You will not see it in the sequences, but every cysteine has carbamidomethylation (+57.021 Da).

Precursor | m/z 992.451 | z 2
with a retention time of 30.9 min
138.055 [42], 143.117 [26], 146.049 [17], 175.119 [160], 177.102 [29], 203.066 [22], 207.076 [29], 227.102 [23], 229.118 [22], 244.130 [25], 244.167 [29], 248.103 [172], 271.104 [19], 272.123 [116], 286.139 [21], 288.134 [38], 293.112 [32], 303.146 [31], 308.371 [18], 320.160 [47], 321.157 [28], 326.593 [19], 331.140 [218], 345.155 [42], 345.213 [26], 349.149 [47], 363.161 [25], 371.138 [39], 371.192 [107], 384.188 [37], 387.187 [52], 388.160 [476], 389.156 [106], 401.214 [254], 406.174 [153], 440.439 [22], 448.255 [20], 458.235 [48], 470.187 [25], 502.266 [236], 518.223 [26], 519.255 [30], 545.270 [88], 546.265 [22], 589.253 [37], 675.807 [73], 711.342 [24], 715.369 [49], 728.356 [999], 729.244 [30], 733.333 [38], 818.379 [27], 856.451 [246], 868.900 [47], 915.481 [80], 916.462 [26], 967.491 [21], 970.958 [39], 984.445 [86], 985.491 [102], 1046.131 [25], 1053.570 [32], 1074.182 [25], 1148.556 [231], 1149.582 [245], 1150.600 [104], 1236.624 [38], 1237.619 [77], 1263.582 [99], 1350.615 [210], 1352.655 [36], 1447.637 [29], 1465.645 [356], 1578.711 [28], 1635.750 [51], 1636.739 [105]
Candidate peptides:
1. (carb)-GFTGIDSDYEKPETPER | 99%
Mods: carbamylation on the N-terminus
Chemical formula: C85H126N22O33
Cleavages seen: 13 of 16
Source protein: Bifunctional 3'-phosphoadenosine 5'-phosphosulfate synthase 2 (PAPSS2, O95340)
Protein's organism: Homo sapiens
Order not fixed by the main ion series: G1-F2, P12-E13, P15-E16
Ions assigned: 175.119 -> y1 | 203.066 -> internal DS | 227.102 -> internal PE | 229.118 -> internal ID | 248.103 -> b2 | 286.139 -> internal GID | 293.112 -> internal YE | 321.157 -> a3 | 331.140 -> b3-H2O | 349.149 -> b3 | 384.188 -> y3-NH3 | 387.187 -> internal TGID | 388.160 -> b4-H2O | 401.214 -> y3 | 406.174 -> b4 | 502.266 -> y4 | 519.255 -> b5 | 675.807 -> y11 2+ | 728.356 -> y6 | 818.379 -> y14 2+ | 856.451 -> y7 | 868.900 -> y15 2+ | 967.491 -> y8-H2O | 985.491 -> y8 | 1148.556 -> y9 | 1263.582 -> y10 | 1350.615 -> y11 | 1447.637 -> y12-H2O | 1465.645 -> y12 | 1578.711 -> y13 | 1635.750 -> y14

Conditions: Organism: Homo sapiens. Proteins were digested with trypsin. Fragmentation technique: HCD.